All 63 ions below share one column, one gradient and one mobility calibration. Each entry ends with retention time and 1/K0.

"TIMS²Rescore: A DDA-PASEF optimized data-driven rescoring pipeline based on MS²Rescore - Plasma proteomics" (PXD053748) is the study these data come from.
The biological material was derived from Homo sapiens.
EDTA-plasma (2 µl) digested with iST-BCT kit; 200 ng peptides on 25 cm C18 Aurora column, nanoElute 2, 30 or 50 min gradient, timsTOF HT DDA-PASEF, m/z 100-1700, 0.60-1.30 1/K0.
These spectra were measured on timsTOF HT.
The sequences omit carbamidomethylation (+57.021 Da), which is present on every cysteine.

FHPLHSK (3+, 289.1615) RT 8.2 min; 1/K0 = 0.665
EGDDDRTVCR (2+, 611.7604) RT 7.7 min; 1/K0 = 0.870
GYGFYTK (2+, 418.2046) RT 17.5 min; 1/K0 = 0.774
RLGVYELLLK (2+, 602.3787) RT 28.1 min; 1/K0 = 0.913
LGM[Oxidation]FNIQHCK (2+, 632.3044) RT 16.8 min; 1/K0 = 0.946
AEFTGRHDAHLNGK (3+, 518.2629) RT 9.9 min; 1/K0 = 0.806
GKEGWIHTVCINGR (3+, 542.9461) RT 19.5 min; 1/K0 = 0.827
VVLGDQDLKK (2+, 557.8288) RT 15.2 min; 1/K0 = 0.889
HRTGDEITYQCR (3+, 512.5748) RT 10.8 min; 1/K0 = 0.776
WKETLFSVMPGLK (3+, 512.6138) RT 30.7 min; 1/K0 = 0.801
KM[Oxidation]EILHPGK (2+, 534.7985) RT 9.8 min; 1/K0 = 0.852
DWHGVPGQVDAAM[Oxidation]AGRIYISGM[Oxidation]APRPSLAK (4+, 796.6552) RT 25.0 min; 1/K0 = 1.035
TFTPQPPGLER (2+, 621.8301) RT 21.7 min; 1/K0 = 0.907
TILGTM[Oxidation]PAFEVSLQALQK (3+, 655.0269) RT 31.7 min; 1/K0 = 0.929
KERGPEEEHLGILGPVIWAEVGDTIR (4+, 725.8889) RT 31.6 min; 1/K0 = 0.871
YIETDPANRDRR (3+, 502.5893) RT 10.2 min; 1/K0 = 0.766
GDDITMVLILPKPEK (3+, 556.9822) RT 30.6 min; 1/K0 = 0.883
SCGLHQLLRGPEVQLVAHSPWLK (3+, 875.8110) RT 28.6 min; 1/K0 = 1.118
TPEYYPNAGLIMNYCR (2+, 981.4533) RT 28.4 min; 1/K0 = 1.133
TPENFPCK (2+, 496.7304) RT 13.9 min; 1/K0 = 0.797
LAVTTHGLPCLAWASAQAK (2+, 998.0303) RT 28.1 min; 1/K0 = 1.233
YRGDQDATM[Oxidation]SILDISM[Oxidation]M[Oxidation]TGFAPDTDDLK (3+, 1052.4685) RT 30.0 min; 1/K0 = 1.073
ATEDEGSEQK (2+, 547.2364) RT 1.5 min; 1/K0 = 0.825
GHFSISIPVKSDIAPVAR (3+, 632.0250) RT 25.9 min; 1/K0 = 0.895
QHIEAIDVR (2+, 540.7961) RT 15.9 min; 1/K0 = 0.895
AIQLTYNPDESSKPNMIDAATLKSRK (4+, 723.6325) RT 22.7 min; 1/K0 = 0.991
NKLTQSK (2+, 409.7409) RT 3.3 min; 1/K0 = 0.742
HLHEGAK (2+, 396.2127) RT 0.9 min; 1/K0 = 0.765
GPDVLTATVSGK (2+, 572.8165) RT 20.7 min; 1/K0 = 0.887
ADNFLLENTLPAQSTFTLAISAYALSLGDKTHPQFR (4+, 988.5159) RT 33.4 min; 1/K0 = 1.142
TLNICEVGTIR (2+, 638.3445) RT 24.7 min; 1/K0 = 0.919
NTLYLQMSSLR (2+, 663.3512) RT 26.7 min; 1/K0 = 0.956
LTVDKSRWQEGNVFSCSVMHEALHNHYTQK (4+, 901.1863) RT 24.0 min; 1/K0 = 1.064
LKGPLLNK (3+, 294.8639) RT 15.4 min; 1/K0 = 0.648
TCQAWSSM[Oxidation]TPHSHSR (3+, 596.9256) RT 10.4 min; 1/K0 = 0.830
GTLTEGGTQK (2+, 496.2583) RT 8.9 min; 1/K0 = 0.810
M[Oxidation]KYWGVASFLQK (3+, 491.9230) RT 27.2 min; 1/K0 = 0.790
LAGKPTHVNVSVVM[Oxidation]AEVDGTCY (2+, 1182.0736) RT 23.7 min; 1/K0 = 1.248
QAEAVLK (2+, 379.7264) RT 12.1 min; 1/K0 = 0.757
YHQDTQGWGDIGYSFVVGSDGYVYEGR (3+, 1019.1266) RT 31.2 min; 1/K0 = 1.024
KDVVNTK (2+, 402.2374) RT 6.3 min; 1/K0 = 0.732
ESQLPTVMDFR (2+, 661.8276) RT 27.8 min; 1/K0 = 0.937
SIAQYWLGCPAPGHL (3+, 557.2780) RT 31.2 min; 1/K0 = 0.803
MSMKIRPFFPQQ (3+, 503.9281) RT 26.5 min; 1/K0 = 0.758
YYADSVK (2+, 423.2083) RT 11.5 min; 1/K0 = 0.779
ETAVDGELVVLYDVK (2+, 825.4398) RT 30.9 min; 1/K0 = 1.064
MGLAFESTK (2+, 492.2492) RT 21.8 min; 1/K0 = 0.828
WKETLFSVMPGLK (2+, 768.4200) RT 30.7 min; 1/K0 = 1.029
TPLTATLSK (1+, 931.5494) RT 18.4 min; 1/K0 = 1.236
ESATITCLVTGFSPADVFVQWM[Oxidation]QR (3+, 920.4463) RT 33.5 min; 1/K0 = 0.997
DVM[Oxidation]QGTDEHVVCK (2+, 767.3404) RT 11.6 min; 1/K0 = 1.017
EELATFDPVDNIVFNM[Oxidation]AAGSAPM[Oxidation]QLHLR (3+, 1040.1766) RT 31.7 min; 1/K0 = 1.100
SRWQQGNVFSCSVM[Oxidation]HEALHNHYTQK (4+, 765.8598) RT 18.8 min; 1/K0 = 0.957
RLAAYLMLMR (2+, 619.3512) RT 27.8 min; 1/K0 = 0.924
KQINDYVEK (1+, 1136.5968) RT 12.5 min; 1/K0 = 1.229
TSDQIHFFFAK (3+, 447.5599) RT 26.9 min; 1/K0 = 0.796
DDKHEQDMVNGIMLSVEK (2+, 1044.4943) RT 26.6 min; 1/K0 = 1.159
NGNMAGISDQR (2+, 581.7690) RT 12.9 min; 1/K0 = 0.869
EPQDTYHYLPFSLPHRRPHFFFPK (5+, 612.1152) RT 27.4 min; 1/K0 = 0.901
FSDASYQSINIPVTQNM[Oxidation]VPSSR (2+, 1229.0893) RT 26.0 min; 1/K0 = 1.252
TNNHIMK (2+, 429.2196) RT 7.4 min; 1/K0 = 0.797
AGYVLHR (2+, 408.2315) RT 12.1 min; 1/K0 = 0.763
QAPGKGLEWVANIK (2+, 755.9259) RT 24.6 min; 1/K0 = 1.079